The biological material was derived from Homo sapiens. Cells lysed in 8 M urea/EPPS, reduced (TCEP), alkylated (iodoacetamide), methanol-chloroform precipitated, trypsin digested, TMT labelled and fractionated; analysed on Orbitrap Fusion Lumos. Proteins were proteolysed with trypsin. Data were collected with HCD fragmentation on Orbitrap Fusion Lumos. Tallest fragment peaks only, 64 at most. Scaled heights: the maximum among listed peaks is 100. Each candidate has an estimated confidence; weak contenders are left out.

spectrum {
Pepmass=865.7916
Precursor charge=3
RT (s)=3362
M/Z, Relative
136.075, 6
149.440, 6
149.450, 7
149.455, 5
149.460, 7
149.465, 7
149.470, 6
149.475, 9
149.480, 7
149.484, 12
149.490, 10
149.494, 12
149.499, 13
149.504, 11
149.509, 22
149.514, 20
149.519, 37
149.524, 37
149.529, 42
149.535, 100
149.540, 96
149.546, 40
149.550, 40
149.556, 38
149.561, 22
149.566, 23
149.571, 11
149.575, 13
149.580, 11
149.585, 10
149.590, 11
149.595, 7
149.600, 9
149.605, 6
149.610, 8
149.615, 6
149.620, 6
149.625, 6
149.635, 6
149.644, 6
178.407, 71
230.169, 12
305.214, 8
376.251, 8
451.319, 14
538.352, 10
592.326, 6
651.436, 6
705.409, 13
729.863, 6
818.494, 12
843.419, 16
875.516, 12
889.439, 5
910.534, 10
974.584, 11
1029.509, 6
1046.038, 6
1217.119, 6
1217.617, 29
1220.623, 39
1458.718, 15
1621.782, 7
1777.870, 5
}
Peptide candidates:
#1 [TMTpro]-AESLIGVYPEQGDC[Carbamidomethyl]VISK[TMTpro] with a sodium ion in place of a proton (+21.982 Da) (unlocalised), probability 0.40
#2 another sequence or form, probability 0.60
Precursor neutral mass: 2594.353 Da
Annotation: y1 (451.32); y2 (538.35); y3 (651.44); y5 (910.53); y10 (1458.72); y10 2+ (729.86); y11 (1621.78); y13 (1777.87); y13 2+ (889.44); y16 2+ (1046.04); b1 (376.25); b3 (592.33); b4 (705.41); b5 (818.49); b6 (875.52); b7 (974.58); immonium Y (136.08); cleaved tag (305.21)